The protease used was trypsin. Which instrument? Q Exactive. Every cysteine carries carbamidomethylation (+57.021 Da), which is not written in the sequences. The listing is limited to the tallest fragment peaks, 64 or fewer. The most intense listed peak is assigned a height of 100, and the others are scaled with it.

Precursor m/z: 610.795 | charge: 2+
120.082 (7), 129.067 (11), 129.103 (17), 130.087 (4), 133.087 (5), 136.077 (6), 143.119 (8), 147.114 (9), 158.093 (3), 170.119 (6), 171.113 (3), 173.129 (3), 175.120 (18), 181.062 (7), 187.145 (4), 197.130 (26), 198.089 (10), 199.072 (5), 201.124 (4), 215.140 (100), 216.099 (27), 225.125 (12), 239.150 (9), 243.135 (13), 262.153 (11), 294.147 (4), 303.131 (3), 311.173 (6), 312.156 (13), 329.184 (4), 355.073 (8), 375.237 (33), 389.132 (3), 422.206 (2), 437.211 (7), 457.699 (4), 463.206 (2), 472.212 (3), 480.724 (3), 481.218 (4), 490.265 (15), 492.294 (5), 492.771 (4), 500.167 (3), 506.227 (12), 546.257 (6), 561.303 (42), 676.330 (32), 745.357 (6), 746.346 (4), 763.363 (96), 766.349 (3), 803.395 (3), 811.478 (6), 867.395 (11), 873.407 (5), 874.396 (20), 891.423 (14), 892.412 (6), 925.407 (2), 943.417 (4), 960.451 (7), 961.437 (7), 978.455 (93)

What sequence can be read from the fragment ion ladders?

With m/z 610.795 and charge 2+, the precursor has a neutral mass of 1219.575 Da.

Starting from water plus a proton (19.018), the y series reads from the C-terminus:
y1 175.120: +156.102 = R
y2 262.153: +87.033 = S
y3 375.237: +113.084 = L/I
y4 490.265: +115.028 = D
y5 561.303: +71.038 = A
y6 676.330: +115.027 = D
y7 763.363: +87.033 = S
y8 891.423: +128.060 = Q
y9 978.455: +87.032 = S
From the last y ion to the intact peptide (MH+): 242.13 = a gap, perhaps E + L/I, or K + N

These singly charged ions give only part of the sequence: {242.13}SQSDADLSR. L stands for leucine or isoleucine, which have the same mass.

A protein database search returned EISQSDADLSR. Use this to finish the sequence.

242.13 = EI (calculated 242.127)
Peptide mass: 1219.568 Da (calculated).

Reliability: 0.99
Fragment ions: 215.140 [a2], 763.363 [y7], 978.455 [y9], 561.303 [y5], 375.237 [y3], 676.330 [y6], 216.099 [int(SQ)], 874.396 [y8-17], 175.120 [y1], 490.265 [y4], 891.423 [y8], 243.135 [b2], 312.156 [b3-18], 225.125 [b2-18], 262.153 [y2], 198.089 [int(SQ-18)], 437.211 [y8-18^2+], 960.451 [y9-18], 961.437 [y9-17], 745.357 [y7-18], 311.173 [int(ISQ-18)], 873.407 [y8-18], 329.184 [int(ISQ)], 481.218 [y9-17^2+], 201.124 [int(IS)], 173.129 [int(IS-28)], 303.131 [int(SQS)], 389.132 [int(SDAD)], 158.093 [y1-17], 480.724 [y9-18^2+]